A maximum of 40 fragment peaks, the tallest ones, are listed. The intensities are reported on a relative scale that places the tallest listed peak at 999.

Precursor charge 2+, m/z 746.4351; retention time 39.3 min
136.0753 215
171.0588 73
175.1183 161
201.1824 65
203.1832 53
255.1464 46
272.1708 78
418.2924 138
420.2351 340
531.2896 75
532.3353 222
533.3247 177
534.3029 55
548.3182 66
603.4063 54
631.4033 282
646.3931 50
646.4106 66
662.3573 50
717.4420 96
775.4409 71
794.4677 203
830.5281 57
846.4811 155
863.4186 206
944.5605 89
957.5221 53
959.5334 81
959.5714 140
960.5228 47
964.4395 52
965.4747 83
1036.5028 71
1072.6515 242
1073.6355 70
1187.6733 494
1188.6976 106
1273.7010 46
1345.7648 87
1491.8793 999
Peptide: [iTRAQ8plex]-DIIALNPLYR [90%]
PTMs: an iTRAQ 8-plex tag on the N-terminus | Formula: C62[13C]7H114N17[15N]O18 | Share of listed intensity explained: 52% | Bond coverage: 7 of 9 | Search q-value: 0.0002 | Organism: Mus musculus | Order taken from the database: P7-Y9
Fragment matches:
y1 +R 175.12
y4 +PLY 548.32
y5 +N 662.36
y6 +L 775.44
y7 +A 846.48
y8 +I 959.57
y9 +I 1072.65
b1 +[iTRAQ8plex]-D 420.24
b2 +I 533.32
b3 +I 646.41
b4 +A 717.44
b5 +L 830.53
b6 +N 944.56
y4-NH3 531.29
precursor 1491.88
Y immonium 136.08

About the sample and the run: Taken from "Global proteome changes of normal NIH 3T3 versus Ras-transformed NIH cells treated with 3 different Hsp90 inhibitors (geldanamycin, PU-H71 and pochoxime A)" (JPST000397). Species sampled: Mus musculus. An isogenic pair of normal and Ras-transformed NIH-3T3 mouse fibroblasts was used to test how three chemically different Hsp90 inhibitors (geldanamycin, PU-H71, pochoxime A) change the proteome, and whether transformed cells are more sensitive. Cells were treated at IC25 doses or with DMSO for 24 h, and the eight conditions were multiplexed with iTRAQ 8-plex in three biological experiments, each fractionated before LC-MS/MS. Experimental condition: material: cultured fibroblast cells; time: 24 h treatment; medium: DMEM with 10% fetal bovine serum; mixed in run: normal NIH-3T3 and Ras-transformed NIH-3T3 cells treated with vehicle (DMSO), geldanamycin, PU-H71 or pochoxime A. The protease used was trypsin. These spectra were measured on TripleTOF 5600.